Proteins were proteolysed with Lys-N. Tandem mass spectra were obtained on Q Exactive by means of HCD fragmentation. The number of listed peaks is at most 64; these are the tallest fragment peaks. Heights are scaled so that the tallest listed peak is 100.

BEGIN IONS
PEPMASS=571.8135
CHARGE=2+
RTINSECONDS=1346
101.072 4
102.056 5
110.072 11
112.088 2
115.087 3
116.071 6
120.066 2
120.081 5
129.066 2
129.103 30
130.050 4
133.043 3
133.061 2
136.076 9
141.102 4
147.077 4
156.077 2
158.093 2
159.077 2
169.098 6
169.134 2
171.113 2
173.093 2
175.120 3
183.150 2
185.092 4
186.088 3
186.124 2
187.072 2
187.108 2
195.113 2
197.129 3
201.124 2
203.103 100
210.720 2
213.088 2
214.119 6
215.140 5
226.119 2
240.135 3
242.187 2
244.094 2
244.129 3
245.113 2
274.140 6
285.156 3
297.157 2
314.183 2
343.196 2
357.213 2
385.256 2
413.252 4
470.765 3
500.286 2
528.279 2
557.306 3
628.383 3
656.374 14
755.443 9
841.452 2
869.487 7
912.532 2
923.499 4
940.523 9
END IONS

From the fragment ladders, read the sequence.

Taking the precursor at m/z 571.8135 with its charge of 2+, we get a neutral mass of 1141.612 Da.

Take a proton (1.007) as the start and read the b series from the N-terminus:
b2 186.124: +185.117 = a gap that could be G + K
b3 314.183: +128.059 = Q
b4 413.252: +99.069 = V
b5 500.286: +87.034 = S
b6 557.306: +57.020 = G
b7 656.374: +99.068 = V
b8 755.443: +99.069 = V
b9 869.487: +114.044 = N
b10 940.523: +71.036 = A
Last b -> MH+ - H2O (whole peptide): 184.09 = a gap that could be P + S

Sequence with mass gaps: <gap 185.117>QVSGVVNA<gap 184.09>.

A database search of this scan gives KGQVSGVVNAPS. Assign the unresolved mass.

KG accounts for the 185.117 gap (calc. 185.116).
PS accounts for the 184.09 gap (calc. 184.085).
Total: 1141.609 Da calculated, 1141.612 Da from the precursor.

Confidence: confident
Ion assignments: 203.103 y2, 274.140 y3, 186.124 b2, 314.183 b3, 413.252 b4, 500.286 b5, 557.306 b6, 656.374 b7, 755.443 b8, 869.487 b9, 940.523 b10, 470.765 b10 2+, 185.092 y2-H2O, 169.098 b2-NH3, 297.157 b3-NH3, 923.499 b10-NH3, 385.256 a4, 628.383 a7, 912.532 a10, 158.093 internal GQ-CO, 186.088 internal GQ, 187.108 internal VS, 214.119 internal VN, 226.119 internal VSG-H2O, 244.129 internal VSG, 285.156 internal GQV, 343.196 internal VSGV, 101.072 immonium Q